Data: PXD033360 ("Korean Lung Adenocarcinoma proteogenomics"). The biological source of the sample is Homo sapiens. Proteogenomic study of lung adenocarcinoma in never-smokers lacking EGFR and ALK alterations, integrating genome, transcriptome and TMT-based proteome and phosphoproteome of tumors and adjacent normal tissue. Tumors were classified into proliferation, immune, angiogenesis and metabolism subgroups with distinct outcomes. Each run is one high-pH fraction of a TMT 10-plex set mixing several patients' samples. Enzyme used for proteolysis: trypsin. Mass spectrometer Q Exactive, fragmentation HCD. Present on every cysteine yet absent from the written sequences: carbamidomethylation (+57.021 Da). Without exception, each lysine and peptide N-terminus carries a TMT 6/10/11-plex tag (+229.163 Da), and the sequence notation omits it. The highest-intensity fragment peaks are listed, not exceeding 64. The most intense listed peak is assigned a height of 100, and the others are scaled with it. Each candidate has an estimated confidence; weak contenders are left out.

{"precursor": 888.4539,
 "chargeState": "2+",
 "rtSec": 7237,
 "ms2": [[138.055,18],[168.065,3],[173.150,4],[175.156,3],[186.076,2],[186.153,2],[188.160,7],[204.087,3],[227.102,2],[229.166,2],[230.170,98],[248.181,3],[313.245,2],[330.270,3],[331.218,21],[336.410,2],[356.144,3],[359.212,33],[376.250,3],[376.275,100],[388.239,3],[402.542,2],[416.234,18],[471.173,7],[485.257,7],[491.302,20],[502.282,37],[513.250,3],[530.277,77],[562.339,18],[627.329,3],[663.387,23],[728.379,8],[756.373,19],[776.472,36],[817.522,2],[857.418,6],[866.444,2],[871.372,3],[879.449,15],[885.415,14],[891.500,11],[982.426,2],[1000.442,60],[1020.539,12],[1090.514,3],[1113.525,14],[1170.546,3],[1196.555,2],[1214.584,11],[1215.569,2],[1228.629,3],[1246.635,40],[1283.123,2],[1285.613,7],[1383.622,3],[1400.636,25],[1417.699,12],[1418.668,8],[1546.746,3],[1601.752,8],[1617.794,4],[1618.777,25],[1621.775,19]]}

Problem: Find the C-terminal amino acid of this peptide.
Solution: It is lysine (K).

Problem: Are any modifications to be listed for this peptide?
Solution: Modifications to report: none.

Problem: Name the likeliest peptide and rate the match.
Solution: EGNPEEDLTADK
Assignment confidence: 99%

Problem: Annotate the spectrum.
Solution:
m/z 376.275: y1
m/z 491.302: y2
m/z 562.339: y3
m/z 663.387: y4
m/z 776.472: y5
m/z 891.500: y6
m/z 1020.539: y7
m/z 1246.635: y9
m/z 1417.699: y11
m/z 359.212: b1
m/z 416.234: b2
m/z 530.277: b3
m/z 627.329: b4
m/z 756.373: b5
m/z 885.415: b6
m/z 1000.442: b7
m/z 1113.525: b8
m/z 1285.613: b10
m/z 1400.636: b11
m/z 1228.629: y9-H2O
m/z 513.250: b3-NH3
m/z 982.426: b7-H2O
m/z 1196.555: b9-H2O
m/z 1383.622: b11-NH3
m/z 331.218: a1
m/z 388.239: a2
m/z 502.282: a3
m/z 728.379: a5
m/z 857.418: a6
m/z 879.449: precursor-H2O^2+
m/z 227.102: int. PE
m/z 356.144: int. PEE
m/z 471.173: int. PEED
m/z 230.170: whole tag

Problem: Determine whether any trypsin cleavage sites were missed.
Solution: Zero missed sites.

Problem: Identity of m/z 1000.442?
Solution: m/z 1000.442 represents b7, namely the first 7 residues (EGNPEED), charge 1+.

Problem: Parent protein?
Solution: Macrophage-capping protein (CAPG, P40121), residues 232 to 243.